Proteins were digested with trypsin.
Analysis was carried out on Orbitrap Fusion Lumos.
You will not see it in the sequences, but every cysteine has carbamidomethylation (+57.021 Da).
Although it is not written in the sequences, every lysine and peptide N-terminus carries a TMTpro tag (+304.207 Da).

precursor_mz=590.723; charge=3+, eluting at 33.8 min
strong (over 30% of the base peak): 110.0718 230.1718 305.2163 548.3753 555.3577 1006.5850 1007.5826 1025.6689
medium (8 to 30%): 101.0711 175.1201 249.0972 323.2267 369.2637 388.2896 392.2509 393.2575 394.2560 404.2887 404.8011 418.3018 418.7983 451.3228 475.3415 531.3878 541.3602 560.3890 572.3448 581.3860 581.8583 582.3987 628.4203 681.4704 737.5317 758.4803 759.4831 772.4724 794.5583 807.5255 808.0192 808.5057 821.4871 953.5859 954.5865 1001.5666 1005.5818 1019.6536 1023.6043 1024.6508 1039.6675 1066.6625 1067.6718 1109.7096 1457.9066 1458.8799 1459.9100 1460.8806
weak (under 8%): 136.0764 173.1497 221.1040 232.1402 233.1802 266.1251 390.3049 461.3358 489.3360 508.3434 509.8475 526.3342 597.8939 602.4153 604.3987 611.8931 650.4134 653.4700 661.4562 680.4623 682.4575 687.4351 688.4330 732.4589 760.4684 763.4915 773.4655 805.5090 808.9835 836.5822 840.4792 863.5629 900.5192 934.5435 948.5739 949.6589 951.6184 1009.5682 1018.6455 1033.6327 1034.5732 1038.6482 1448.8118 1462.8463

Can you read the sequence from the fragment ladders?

A neutral mass of 1769.147 Da follows from the precursor at m/z 590.723 with charge 3+.

y ladder (C-terminus first), start = water + proton (19.018):
y1 451.3228: +432.3050 = K(+304.21)
y2 548.3753: +97.0525 = P
y3 661.4562: +113.0809 = L/I
y4 821.4871: +160.0309 = C(+57.02)
y6 1033.6327: +212.1456 = possibly L/I + V (order not shown)
Mass difference, last y ion to MH+: 736.52 = K(+304.21) with the terminal +304.21

b ions, from the N-terminus, starting at a proton (1.007):
b2 836.5822: +835.5749 = possibly K(+304.21) + V, after taking off the terminal +304.21 (order not shown)
b3 949.6589: +113.0767 = L/I

Between the cleavages of b 836.5822 and y 1033.6327, by the precursor mass: 99.05 = V

Matched to KVICIPK, 1769.142 Da calc. The steps do not tell L from I, so the letters chosen there are not shown by the ladders.

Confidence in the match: almost certain, 99%
Peaks accounted for:
| m/z | ion |
|---|---|
| 305.2163 | cleaved tag |
| 369.2637 | b1^2 |
| 418.7983 | b2^2 |
| 451.3228 | y1 |
| 475.3415 | b3^2 |
| 548.3753 | y2 |
| 555.3577 | b4^2 |
| 611.8931 | b5^2 |
| 661.4562 | y3 |
| 821.4871 | y4 |
| 836.5822 | b2 |
| 949.6589 | b3 |
| 1033.6327 | y6 |
| 1109.7096 | b4 |